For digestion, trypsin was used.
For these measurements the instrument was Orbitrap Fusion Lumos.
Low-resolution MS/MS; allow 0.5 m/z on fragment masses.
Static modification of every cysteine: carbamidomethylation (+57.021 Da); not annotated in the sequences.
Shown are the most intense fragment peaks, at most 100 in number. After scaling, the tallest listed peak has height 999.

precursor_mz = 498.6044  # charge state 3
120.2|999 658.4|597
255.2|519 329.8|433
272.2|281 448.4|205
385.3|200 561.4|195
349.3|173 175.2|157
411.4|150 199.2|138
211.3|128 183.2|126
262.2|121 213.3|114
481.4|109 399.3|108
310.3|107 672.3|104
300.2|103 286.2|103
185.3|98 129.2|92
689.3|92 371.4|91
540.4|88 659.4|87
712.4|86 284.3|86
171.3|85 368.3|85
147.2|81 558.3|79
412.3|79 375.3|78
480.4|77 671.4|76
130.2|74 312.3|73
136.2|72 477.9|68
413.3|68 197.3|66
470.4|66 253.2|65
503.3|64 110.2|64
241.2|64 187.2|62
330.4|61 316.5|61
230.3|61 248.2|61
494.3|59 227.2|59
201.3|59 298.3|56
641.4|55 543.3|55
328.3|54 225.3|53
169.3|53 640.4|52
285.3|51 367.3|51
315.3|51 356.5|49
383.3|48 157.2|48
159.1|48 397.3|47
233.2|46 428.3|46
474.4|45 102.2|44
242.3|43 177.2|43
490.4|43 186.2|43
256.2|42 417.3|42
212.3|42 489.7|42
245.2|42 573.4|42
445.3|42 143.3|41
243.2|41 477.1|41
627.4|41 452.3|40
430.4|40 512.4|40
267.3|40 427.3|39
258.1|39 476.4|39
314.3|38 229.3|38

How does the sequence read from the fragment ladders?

The 3+ precursor at m/z 498.6044 corresponds to a neutral mass of 1492.791 Da.

Series: y; read from: C-terminus; start: water plus a proton (19.018):
y1 147.2: +128.2 = K/Q
y2 248.2: +101.0 = T
y3 349.3: +101.1 = T
y4 448.4: +99.1 = V
y5 561.4: +113.0 = L/I
y6 658.4: +97.0 = P
MH+ - last y ion: 835.4 = residues left unassigned

In the b series, reading runs from the N-terminus and begins at a proton (1.007):
b2 262.2: +261.2 = a gap that fits C(+57.02) + T, or F + N, or M(+15.99) + N (order open)
b3 375.3: +113.1 = L/I
b4 503.3: +128.0 = K/Q
b 689.3: +186.0 = a gap that fits W, or A + D, or E + G, or S + V (order open)

Across the two ladders, b 689.3 to the complement of y 658.4: 147.1 = F

Sequence with mass gaps: [261.2]L(K/Q)[186.0]FPLVTT(K/Q). L stands for leucine or isoleucine, which have the same mass.

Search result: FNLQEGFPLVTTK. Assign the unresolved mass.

261.2 Da is FN, whose residues add up to 261.111.
186.0 Da is EG, whose residues add up to 186.064.
Whole peptide: calculated 1492.793 Da, measured 1492.791.

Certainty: secure
Fragment annotation:
147.2	y1 +K
248.2	y2 +T
349.3	y3 +T
175.2	y3^2
448.4	y4 +V
561.4	y5 +L
658.4	y6 +P
329.8	y6^2
262.2	b2 +FN
375.3	b3 +L
503.3	b4 +Q
689.3	b6 +EG
129.2	y1-H2O
120.2	imm. F
659.4	y6 13C